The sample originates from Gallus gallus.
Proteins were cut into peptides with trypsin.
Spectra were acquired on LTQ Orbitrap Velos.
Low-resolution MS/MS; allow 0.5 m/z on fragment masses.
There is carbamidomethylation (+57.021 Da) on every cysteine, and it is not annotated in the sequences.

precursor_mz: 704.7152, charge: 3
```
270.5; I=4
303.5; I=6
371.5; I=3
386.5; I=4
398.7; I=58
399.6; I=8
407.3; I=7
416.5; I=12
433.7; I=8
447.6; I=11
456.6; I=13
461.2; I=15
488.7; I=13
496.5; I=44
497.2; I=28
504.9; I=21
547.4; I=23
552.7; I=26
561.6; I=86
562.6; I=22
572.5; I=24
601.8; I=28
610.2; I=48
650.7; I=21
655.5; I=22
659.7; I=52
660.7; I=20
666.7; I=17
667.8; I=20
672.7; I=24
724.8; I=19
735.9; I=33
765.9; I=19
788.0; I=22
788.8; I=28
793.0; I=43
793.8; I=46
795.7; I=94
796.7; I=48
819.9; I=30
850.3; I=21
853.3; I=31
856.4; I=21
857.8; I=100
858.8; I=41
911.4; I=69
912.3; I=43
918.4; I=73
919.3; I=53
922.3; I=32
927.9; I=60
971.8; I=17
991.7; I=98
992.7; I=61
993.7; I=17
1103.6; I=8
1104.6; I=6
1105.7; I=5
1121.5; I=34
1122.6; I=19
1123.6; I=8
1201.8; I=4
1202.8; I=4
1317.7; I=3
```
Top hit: EGM[Oxidation]FHHGVPIPVPPLEVLK
Match probability: 0.85
Competing matches: n/a
Monoisotopic mass: 2111.1238 Da; Mass error: +0.0 ppm; Cleavages seen: 4 of 18; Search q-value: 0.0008; Neutral mass: 2111.124 Da; Residues whose order the peaks leave open: E1-V8, P9-I10, P13-K19
Annotated peaks: y(7)+ 795.7, y(9)+ 991.7, y(9)++ 496.5, y(11)+ 1201.8, b(8)+ 911.4, b(8)++ 456.6, b(10)+ 1121.5, b(10)++ 561.6, b(11)++ 610.2, b(12)+ 1317.7, b(12)++ 659.7, b(10)-H2O+ 1103.6, b(9)++ or b(14)+++ 504.9, y(7)+ isotope 796.7, b(8)+ isotope 912.3, y(9)+ isotope 992.7, b(10)-H2O+ isotope 1104.6, b(10)+ isotope 1122.6